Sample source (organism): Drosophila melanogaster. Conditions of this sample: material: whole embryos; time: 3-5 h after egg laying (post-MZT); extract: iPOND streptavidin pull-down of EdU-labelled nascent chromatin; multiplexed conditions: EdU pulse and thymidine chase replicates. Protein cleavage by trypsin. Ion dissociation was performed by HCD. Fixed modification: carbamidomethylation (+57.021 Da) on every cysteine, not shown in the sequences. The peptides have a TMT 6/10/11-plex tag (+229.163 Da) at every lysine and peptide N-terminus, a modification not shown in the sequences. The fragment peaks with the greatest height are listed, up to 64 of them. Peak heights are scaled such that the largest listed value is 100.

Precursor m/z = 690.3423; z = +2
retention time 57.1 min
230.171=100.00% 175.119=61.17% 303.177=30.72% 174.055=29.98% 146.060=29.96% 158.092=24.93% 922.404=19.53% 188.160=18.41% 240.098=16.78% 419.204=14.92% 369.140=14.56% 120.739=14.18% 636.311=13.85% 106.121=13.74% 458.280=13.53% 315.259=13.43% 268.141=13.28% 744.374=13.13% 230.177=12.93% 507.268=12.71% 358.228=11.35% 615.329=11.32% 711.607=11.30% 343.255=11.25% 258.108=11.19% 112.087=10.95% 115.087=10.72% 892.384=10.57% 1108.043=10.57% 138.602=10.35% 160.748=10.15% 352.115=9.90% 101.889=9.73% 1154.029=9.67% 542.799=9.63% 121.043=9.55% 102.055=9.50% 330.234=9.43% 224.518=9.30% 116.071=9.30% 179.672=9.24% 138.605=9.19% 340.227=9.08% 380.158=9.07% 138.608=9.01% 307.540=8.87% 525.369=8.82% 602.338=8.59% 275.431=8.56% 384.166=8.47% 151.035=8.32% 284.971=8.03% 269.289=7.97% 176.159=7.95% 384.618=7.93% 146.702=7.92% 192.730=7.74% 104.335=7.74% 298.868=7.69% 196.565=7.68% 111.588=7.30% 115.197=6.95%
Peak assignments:
ion	m/z
tag ion	230.171
y_1	175.119
y_2	303.177
y_1-NH3	158.092
y_8	922.404
b_2	458.280
a_1	315.259
b_1	343.255
imm(R-NH3)	112.087
imm(E)	102.055
b_4	602.338
Peptide candidates:
1. LDGSCSVEQR (prob. 98%)
Modifications: only the fixed ones
Theoretical neutral mass: 1378.6714 Da
Mass error: -1.0 ppm
Share of listed intensity explained: 35%
Bond coverage: 5 of 9
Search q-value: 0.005
Residues whose order the peaks leave open: G3-S4, C5-E8